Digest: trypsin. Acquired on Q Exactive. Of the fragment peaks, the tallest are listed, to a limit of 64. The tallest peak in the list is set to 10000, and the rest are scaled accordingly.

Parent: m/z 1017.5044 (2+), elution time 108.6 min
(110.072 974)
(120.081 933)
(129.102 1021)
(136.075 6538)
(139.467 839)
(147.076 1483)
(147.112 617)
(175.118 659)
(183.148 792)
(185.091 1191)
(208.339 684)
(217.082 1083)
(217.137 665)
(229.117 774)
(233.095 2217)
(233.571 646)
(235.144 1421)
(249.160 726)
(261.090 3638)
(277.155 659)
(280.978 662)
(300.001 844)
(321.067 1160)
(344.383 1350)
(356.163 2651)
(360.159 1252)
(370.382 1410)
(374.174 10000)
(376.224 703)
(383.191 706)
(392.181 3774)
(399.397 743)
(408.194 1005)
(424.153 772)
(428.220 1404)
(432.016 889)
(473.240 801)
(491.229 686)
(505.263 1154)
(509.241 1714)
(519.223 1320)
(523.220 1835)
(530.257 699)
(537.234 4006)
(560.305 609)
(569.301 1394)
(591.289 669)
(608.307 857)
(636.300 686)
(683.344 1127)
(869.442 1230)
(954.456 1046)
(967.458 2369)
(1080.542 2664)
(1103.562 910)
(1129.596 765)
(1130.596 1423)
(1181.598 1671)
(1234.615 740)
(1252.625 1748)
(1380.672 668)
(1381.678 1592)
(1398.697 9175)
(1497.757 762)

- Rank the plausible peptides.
  EMIYVPGDLFSVNHLTAQ (confidence 99%)

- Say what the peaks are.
  110.07 imm H, 120.08 imm F, 136.08 imm Y, 147.08 y1, 229.12 internal-DL, 233.10 a2, 249.16 internal-IY-CO, 261.09 b2, 277.16 internal-IY, 356.16 b3-H2O, 374.17 b3, 376.22 internal-IYV, 383.19 internal-PGDL, 408.19 internal-MIY, 509.24 a4, 519.22 b4-H2O, 530.26 internal-PGDLF, 537.23 b4, 569.30 y5, 608.31 a5, 636.30 b5, 683.34 y6, 869.44 y8, 1129.60 y10, 1380.67 y13-H2O, 1381.68 y13-NH3, 1398.70 y13, 1497.76 y14

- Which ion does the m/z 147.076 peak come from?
  Assignment for m/z 147.076: y1, i.e. the last residue (Q), charge 1+.

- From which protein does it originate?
  Phosphatidylserine decarboxylase proenzyme (psd, P0A8K3, Escherichia coli), residues 156 to 173.

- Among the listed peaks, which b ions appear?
  b2, b3, b4 and b5.